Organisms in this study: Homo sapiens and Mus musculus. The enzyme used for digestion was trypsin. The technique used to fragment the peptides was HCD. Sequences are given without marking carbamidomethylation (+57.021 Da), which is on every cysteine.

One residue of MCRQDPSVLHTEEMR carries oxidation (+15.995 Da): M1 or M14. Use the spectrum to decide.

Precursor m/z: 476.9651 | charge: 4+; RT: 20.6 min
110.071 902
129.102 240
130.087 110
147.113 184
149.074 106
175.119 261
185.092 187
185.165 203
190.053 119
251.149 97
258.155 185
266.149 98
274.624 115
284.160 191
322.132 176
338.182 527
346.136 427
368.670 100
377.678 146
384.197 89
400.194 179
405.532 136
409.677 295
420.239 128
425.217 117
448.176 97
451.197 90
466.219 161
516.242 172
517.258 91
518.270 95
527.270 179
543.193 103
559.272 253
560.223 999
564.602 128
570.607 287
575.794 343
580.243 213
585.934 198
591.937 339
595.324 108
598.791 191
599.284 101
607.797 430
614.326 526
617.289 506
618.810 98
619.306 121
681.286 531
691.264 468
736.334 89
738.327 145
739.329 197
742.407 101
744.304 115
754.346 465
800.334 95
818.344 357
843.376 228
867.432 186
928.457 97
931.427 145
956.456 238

On the basis of y10^2+ at 607.797, y5 at 681.286 and b5 at 691.264, the site that fits is M14, not M1. The modified site is M14, giving MCRQDPSVLHTEEM[Oxidation]R.

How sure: high, 99%
Explained peaks:
m/z 560.223: CRQD internal
m/z 110.071: H immonium
m/z 681.286: y5
m/z 617.289: y5-CH4SO
m/z 691.264: b5
m/z 754.346: y6-CH4SO
m/z 607.797: y10^2+
m/z 346.136: b5^2+
m/z 818.344: y6
m/z 575.794: y10-CH4SO^2+
m/z 591.937: y14^3+
m/z 409.677: y6^2+
m/z 175.119: y1
m/z 559.272: y9^2+
m/z 580.243: y4
m/z 598.791: y10-H2O^2+
m/z 284.160: PSV internal
m/z 867.432: y7-CH4SO
m/z 258.155: y2-CH4SO
m/z 400.194: RQD internal
m/z 527.270: y9-CH4SO^2+
m/z 516.242: y4-CH4SO
m/z 466.219: y7^2+
m/z 377.678: y6-CH4SO^2+
m/z 931.427: y7
m/z 405.532: y10^3+
m/z 599.284: y10-NH3^2+
m/z 266.149: PSV-H2O internal
m/z 448.176: b3
m/z 800.334: y6-H2O
m/z 451.197: y3